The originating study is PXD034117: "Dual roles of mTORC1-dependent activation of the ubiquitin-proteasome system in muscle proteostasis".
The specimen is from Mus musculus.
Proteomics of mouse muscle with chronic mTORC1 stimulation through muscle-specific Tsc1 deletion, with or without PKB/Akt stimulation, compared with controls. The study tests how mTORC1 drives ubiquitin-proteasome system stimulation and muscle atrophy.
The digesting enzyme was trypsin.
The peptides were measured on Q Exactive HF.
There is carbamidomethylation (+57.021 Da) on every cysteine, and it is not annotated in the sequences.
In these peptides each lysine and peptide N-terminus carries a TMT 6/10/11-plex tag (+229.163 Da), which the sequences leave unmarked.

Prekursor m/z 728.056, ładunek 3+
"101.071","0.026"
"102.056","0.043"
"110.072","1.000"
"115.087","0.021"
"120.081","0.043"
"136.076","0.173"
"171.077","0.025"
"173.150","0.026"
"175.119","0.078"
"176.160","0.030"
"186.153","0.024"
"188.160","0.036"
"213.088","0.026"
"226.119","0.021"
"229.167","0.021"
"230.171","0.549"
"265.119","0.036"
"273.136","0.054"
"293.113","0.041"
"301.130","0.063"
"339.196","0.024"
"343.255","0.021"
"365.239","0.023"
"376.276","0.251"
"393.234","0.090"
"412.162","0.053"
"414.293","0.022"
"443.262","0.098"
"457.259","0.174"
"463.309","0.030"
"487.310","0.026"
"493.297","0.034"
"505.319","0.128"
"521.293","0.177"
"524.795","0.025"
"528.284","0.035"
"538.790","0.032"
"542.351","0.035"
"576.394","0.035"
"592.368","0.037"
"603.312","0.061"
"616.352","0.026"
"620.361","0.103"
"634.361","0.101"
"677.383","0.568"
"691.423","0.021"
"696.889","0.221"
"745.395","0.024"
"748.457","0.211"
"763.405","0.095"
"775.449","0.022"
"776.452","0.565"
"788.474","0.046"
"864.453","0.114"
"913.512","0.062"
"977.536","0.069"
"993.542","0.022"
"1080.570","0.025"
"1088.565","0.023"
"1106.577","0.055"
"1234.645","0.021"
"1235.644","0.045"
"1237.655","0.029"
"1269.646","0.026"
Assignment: YQVGVHYELTEEEK
ID confidence: secure, 99%
Chemical formula: C93[13C]8H154N20[15N]2O31
Calculated monoisotopic mass: 2181.1359 Da
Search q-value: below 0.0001
Protein: Cytoplasmic dynein 1 heavy chain 1 (Dync1h1, Q9JHU4)
Residues: 1002-1015
Species: Mus musculus
Neutral mass: 2181.146 Da
Order taken from the database: none
Annotation:
"101.071","0.026" imm. Q
"102.056","0.043" imm. E
"110.072","1.000" imm. H
"115.087","0.021" none
"120.081","0.043" none
"136.076","0.173" imm. Y
"171.077","0.025" none
"173.150","0.026" none
"175.119","0.078" none
"176.160","0.030" none
"186.153","0.024" none
"188.160","0.036" none
"213.088","0.026" none
"226.119","0.021" none
"229.167","0.021" none
"230.171","0.549" whole tag
"265.119","0.036" internal-YE-CO
"273.136","0.054" internal-HY-CO
"293.113","0.041" internal-YE
"301.130","0.063" internal-HY
"339.196","0.024" none
"343.255","0.021" none
"365.239","0.023" a1
"376.276","0.251" y1
"393.234","0.090" b1
"412.162","0.053" none
"414.293","0.022" none
"443.262","0.098" none
"457.259","0.174" b6++
"463.309","0.030" none
"487.310","0.026" y2-H2O
"493.297","0.034" a2
"505.319","0.128" y2
"521.293","0.177" b2
"524.795","0.025" none
"528.284","0.035" none
"538.790","0.032" b7++
"542.351","0.035" none
"576.394","0.035" none
"592.368","0.037" a3
"603.312","0.061" b8++
"616.352","0.026" y3-H2O
"620.361","0.103" b3
"634.361","0.101" y3
"677.383","0.568" b4
"691.423","0.021" none
"696.889","0.221" none
"745.395","0.024" y4-H2O
"748.457","0.211" a5
"763.405","0.095" y4
"775.449","0.022" none
"776.452","0.565" b5
"788.474","0.046" none
"864.453","0.114" y5
"913.512","0.062" b6
"977.536","0.069" y6
"993.542","0.022" none
"1080.570","0.025" none
"1088.565","0.023" y7-H2O
"1106.577","0.055" y7
"1234.645","0.021" none
"1235.644","0.045" none
"1237.655","0.029" none
"1269.646","0.026" y8